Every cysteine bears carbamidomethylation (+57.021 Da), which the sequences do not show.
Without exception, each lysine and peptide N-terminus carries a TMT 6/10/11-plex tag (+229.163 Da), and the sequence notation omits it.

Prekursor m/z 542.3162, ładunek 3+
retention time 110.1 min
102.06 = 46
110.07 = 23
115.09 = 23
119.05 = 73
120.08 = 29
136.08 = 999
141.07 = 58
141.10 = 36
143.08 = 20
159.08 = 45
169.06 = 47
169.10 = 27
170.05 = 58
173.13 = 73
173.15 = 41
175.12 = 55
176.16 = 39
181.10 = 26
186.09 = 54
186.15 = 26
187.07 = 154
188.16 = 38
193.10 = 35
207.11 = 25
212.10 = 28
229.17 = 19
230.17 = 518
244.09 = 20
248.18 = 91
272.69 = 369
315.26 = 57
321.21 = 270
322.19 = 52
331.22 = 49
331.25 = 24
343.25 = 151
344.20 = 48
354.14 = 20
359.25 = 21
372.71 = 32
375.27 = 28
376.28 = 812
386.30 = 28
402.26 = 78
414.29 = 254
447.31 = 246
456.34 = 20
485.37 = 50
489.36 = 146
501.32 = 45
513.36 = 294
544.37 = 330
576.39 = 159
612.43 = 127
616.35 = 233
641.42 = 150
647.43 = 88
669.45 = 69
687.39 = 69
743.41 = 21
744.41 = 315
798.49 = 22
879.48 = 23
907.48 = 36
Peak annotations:
ion	m/z
y1	376.28
y2	489.36
y3	576.39
y4	647.43
b1	331.22
b2	402.26
b3	501.32
b4	616.35
b5	687.39
b6	744.41
b7	907.48
y1-NH3	359.25
a7	879.48
internal AA-CO	115.09
internal AS-H2O	141.07
internal AA	143.08
internal AS	159.08
internal DA	187.07
internal DAG	244.09
imm(Y)	136.08
tag ion	230.17
Candidate peptides:
#1 TAVDAGYAASIK, probability 99%
Formula: C67[13C]8H123N15[15N]2O22
Theoretical neutral mass: 1623.9238 Da
Matched intensity: 52%
Cleavages seen: 11 of 11
Precursor neutral mass: 1623.927 Da

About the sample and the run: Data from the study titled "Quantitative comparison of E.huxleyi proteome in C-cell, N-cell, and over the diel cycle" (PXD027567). Sample from Emiliania huxleyi. Protease used: trypsin. Mass spectrometer: Q Exactive HF. Fragmentation method: HCD.